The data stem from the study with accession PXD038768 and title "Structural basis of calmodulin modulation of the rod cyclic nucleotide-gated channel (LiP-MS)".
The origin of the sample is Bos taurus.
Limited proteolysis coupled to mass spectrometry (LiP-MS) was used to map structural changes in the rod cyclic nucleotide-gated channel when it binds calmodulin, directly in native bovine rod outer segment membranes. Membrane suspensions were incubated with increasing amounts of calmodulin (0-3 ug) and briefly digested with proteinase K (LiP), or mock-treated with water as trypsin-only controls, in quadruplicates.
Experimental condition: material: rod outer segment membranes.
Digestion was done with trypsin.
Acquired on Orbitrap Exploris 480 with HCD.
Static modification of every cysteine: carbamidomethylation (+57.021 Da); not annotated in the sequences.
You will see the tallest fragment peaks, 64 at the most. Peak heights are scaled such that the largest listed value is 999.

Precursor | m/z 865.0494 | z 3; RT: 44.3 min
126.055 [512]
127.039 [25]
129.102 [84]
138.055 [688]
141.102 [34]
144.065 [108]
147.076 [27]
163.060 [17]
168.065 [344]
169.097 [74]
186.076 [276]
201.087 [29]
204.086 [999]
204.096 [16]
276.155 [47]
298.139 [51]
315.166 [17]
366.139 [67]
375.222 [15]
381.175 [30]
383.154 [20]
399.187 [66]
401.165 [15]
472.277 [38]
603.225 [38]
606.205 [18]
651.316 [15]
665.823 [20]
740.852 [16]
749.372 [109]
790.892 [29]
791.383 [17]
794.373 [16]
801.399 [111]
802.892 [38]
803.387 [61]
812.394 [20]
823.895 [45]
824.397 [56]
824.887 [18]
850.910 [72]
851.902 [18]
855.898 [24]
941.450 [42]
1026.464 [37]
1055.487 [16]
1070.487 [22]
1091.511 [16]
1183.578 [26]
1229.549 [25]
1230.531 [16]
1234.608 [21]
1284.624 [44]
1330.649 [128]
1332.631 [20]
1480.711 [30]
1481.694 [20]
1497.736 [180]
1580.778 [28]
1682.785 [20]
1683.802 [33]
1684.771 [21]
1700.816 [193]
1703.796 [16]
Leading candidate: N[Glycan:HexNAc3Hex3]VTLEHSNMPVEK
Conf.: 0.90
Chemical formula: C105H173N21O52S
Mass error: +0.2 ppm
Matched intensity: 65%
Backbone bonds with an ion: 7 of 12
Organism: Bos taurus
Peaks accounted for: [(129.102, "y1-H2O"), (138.055, "oxonium HexNAc fragment"), (144.065, "oxonium HexNAc fragment"), (168.065, "oxonium HexNAc-2H2O"), (186.076, "oxonium HexNAc-H2O"), (204.086, "oxonium HexNAc"), (276.155, "y2"), (298.139, "b3-NH3"), (315.166, "b3"), (366.139, "oxonium HexHexNAc"), (375.222, "y3"), (472.277, "y4"), (749.372, "Y0²⁺"), (850.910, "Y1²⁺"), (941.450, "y8"), (1026.464, "b9"), (1070.487, "y9"), (1183.578, "y10"), (1284.624, "y11"), (1497.736, "Y0"), (1700.816, "Y1")]